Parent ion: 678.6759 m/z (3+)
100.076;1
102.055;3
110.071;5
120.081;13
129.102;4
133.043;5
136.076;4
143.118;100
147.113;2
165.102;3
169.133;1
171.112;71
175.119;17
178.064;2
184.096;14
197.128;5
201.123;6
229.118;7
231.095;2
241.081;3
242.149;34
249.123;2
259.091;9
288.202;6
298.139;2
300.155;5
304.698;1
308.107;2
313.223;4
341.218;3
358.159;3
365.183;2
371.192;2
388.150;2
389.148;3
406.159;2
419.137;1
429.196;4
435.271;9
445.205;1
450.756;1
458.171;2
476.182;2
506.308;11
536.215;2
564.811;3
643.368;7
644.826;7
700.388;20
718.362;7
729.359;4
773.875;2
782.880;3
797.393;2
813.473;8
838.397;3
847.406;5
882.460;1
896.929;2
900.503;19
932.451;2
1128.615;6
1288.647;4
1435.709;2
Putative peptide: AVAVEEFC(cam)K(succ)SLGHAFIR
How sure: 0.99
PTMs: carbamidomethylation on C8 and succinylation on K9 | Chemical formula: C91H140N24O27S | Mass error: +0.9 ppm | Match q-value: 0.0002 | Protein: Palmitoyl-protein thioesterase ABHD10, mitochondrial (Abhd10, Q6PE15) | Location: 84-100 | Taxon: Mus musculus | Neutral mass: 2033.006 Da | Order taken from the database: A1-V2
Annotation:
100.076;1 n/a
102.055;3 imm. E
110.071;5 imm. H
120.081;13 imm. F
129.102;4 n/a
133.043;5 imm. C(cam)
136.076;4 n/a
143.118;100 a2
147.113;2 n/a
165.102;3 n/a
169.133;1 n/a
171.112;71 b2
175.119;17 y1
178.064;2 n/a
184.096;14 n/a
197.128;5 n/a
201.123;6 internal-SL
229.118;7 internal-VE
231.095;2 n/a
241.081;3 internal-EE-H2O
242.149;34 b3
249.123;2 n/a
259.091;9 internal-EE
288.202;6 y2
298.139;2 n/a
300.155;5 internal-AVE
304.698;1 n/a
308.107;2 internal-FC(cam)
313.223;4 a4
341.218;3 b4
358.159;3 internal-VEE
365.183;2 n/a
371.192;2 n/a
388.150;2 internal-EEF-H2O
389.148;3 internal-C(cam)K(succ)
406.159;2 internal-EEF
419.137;1 n/a
429.196;4 internal-AVEE
435.271;9 y3
445.205;1 n/a
450.756;1 y8 2+
458.171;2 internal-C(cam)K(succ)S-H2O
476.182;2 internal-C(cam)K(succ)S
506.308;11 y4
536.215;2 internal-FC(cam)K(succ)
564.811;3 y9 2+
643.368;7 y5
644.826;7 y10 2+
700.388;20 y6
718.362;7 y11 2+
729.359;4 n/a
773.875;2 y12-H2O 2+
782.880;3 y12 2+
797.393;2 n/a
813.473;8 y7
838.397;3 y13-H2O 2+
847.406;5 y13 2+
882.460;1 n/a
896.929;2 y14 2+
900.503;19 y8
932.451;2 y15 2+
1128.615;6 y9
1288.647;4 y10
1435.709;2 y11

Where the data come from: The biological source of the sample is Mus musculus. Experimental condition: strain: C57BL/6; material: brain tissue; treatment: sham (saline injection); time: 3 days after surgery; extract: succinyllysine-enriched peptides. Proteins were cut into peptides with trypsin. MS2 spectra: HCD, acquired on Q Exactive HF.